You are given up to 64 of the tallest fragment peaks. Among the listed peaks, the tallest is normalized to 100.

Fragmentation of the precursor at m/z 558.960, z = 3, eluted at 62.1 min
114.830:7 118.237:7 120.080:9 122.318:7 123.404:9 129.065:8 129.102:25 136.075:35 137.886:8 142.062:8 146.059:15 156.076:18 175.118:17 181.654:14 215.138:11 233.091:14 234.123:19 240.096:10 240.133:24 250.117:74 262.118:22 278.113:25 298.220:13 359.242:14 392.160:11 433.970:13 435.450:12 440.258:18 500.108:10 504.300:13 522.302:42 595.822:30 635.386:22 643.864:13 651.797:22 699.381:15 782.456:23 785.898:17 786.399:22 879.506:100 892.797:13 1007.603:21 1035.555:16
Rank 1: NYNFEKPFLYLAR, secure
Chemical formula: C81H115N19O20; Calculated mass: 1673.8566 Da; Backbone bonds with an ion: 9 of 12; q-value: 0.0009; Neutral mass: 1673.858 Da; Specificity: one end was not made by the enzyme
Fragment matches: F immonium at 120.080, Y immonium at 136.075, y1 at 175.118, internal-NF-28 at 234.123, a2 at 250.117, internal-NF at 262.118, b2 at 278.113, y3 at 359.242, b3 at 392.160, y7^2+ at 440.258, y8^2+ at 504.300, y4 at 522.302, y5 at 635.386, y11^2+ at 699.381, y6 at 782.456, y7 at 879.506, y8 at 1007.603

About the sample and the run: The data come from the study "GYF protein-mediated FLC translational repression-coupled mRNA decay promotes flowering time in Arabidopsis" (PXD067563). Sample species: Arabidopsis thaliana. The sample: material: seedlings; time: 1 week old; genotype: wild type; treatment: GFP-Trap pull-down; extract: GFP-Trap immunoprecipitate, on-bead digest. Proteins were proteolysed with trypsin. Mass spectrometer: Orbitrap Eclipse. Fragmentation method: HCD.